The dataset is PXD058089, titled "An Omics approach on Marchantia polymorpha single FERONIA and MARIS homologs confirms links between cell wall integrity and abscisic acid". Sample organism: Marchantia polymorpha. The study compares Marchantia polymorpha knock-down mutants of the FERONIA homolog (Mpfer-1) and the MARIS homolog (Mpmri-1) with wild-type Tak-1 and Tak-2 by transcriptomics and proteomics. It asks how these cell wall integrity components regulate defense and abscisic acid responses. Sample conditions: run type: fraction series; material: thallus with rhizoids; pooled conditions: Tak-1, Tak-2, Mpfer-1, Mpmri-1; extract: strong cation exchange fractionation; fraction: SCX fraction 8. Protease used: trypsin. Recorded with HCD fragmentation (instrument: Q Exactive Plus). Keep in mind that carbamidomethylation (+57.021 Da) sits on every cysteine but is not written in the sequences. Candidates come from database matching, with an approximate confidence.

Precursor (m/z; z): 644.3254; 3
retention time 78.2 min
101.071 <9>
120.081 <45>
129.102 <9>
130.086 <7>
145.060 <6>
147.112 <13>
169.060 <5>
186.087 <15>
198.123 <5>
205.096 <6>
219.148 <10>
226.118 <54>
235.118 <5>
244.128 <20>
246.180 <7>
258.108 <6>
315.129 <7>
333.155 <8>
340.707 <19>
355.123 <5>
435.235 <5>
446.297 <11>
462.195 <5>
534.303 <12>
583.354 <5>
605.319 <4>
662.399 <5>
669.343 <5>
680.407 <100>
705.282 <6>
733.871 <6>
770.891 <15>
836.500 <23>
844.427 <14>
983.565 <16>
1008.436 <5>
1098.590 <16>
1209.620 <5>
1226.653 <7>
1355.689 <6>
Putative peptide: GSVFGQEQDFGVPHSLVK (99%)
Mods: none
Elemental formula: C87H131N23O27
Monoisotopic mass: 1929.9585 Da
Precursor mass error: -2.1 ppm
Cleavages seen: 13 of 17
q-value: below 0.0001
Protein match: Uncharacterized protein (AXG93_1712s1150, A0A176VYW6)
Ions assigned: 101.071 = Q immonium, 120.081 = F immonium, 129.102 = y1-H2O, 130.086 = y1-NH3, 145.060 = b2, 147.112 = y1, 186.087 = int GQ, 205.096 = int FG, 226.118 = b3-H2O, 235.118 = int PH, 244.128 = b3, 246.180 = y2, 258.108 = int QE, 315.129 = int GQE, 333.155 = int FGQ, 340.707 = y6++, 435.235 = int PHSL, 446.297 = y4, 462.195 = int FGQE, 534.303 = int PHSLV, 583.354 = y5, 605.319 = y11-NH3++, 662.399 = y6-H2O, 669.343 = y12-H2O++, 680.407 = y6, 733.871 = y13-NH3++, 770.891 = y14++, 836.500 = y8, 844.427 = y15++, 983.565 = y9, 1098.590 = y10, 1209.620 = y11-NH3, 1226.653 = y11, 1355.689 = y12